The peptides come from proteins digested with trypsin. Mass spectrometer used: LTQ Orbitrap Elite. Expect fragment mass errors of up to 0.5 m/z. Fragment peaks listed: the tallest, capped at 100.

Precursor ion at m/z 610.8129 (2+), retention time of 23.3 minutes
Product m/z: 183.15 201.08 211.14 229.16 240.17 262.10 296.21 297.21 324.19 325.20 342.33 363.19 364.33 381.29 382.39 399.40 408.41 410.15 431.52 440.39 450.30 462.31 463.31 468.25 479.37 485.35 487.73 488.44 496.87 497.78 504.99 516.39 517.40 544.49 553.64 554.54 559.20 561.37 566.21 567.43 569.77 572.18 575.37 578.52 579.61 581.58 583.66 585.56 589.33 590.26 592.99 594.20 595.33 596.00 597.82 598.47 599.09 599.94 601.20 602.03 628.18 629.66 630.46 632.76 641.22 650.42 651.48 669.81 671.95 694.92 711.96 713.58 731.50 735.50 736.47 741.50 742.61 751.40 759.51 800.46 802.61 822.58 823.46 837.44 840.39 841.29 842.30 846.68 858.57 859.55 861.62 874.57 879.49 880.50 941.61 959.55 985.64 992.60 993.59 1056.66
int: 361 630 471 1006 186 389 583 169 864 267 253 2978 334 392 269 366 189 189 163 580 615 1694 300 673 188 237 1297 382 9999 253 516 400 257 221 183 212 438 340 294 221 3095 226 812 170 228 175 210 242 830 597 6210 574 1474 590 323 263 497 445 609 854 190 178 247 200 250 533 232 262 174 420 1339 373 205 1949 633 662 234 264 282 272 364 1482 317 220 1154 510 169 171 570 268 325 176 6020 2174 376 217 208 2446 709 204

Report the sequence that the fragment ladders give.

Charge 2+ and m/z 610.8129 put the neutral mass of the precursor at 1219.611 Da.

y series, read from the C-terminus, starting from water plus a proton (19.018):
y2 262.10: +243.08 = perhaps D + K/Q, or E + N, or G + W, or R + S (order unknown)
y3 363.19: +101.09 = T
y4 462.31: +99.12 = V
y5 575.37: +113.06 = L/I
y6 735.50: +160.13 = C(+57.02)
y7 822.58: +87.08 = S
y8 879.49: +56.91 = G
y9 992.60: +113.11 = L/I
From the last y ion to the intact peptide (MH+): 228.02 = perhaps D + L/I, or E + V, or M + P, or N + N (order unknown)

Here is the b series, read from the N-terminus and starting from a proton (1.007):
b2 229.16: +228.15 = perhaps D + L/I, or E + V, or M + P, or N + N (order unknown)
b3 342.33: +113.17 = L/I
b4 399.40: +57.07 = G
b 759.51: +360.11 = residues left unassigned
b 858.57: +99.06 = V
b 959.55: +100.98 = T
From the end of the b ladder to the whole peptide (MH+, less water): 243.06 = perhaps D + K/Q, or E + N, or G + W, or R + S (order unknown)

These steps get as far as [228.15]LGSC[+57.0215]LVT[243.08], leaving the gaps open. L = Leu or Ile.

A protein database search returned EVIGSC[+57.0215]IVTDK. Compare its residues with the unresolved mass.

228.15: EV, 228.111 by calculation
243.08: DK, 243.122 by calculation
Its calculated mass is 1219.612 Da, and the precursor gives 1219.611.

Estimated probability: 99%
Labelled peaks: a2 201.08, b2-H2O 211.14, b2 229.16, y2 262.10, b3-H2O 324.19, b3 342.33, y3 363.19, y3 13C 364.33, b4-H2O 381.29, b4 399.40, y4 462.31, y4 13C 463.31, b5-H2O 468.25, y9 2+ 496.87, y5 575.37, p-H2O 2+ 602.03, y6 735.50, y6 13C 736.47, b7-H2O 741.50, b7-H2O 13C 742.61, b7 759.51, y7 822.58, y7 13C 823.46, b8-H2O 840.39, b8-H2O 13C 841.29, b8 858.57, b8 13C 859.55, y8 879.49, y8 13C 880.50, b9-H2O 941.61, b9 959.55, y9 992.60, y9 13C 993.59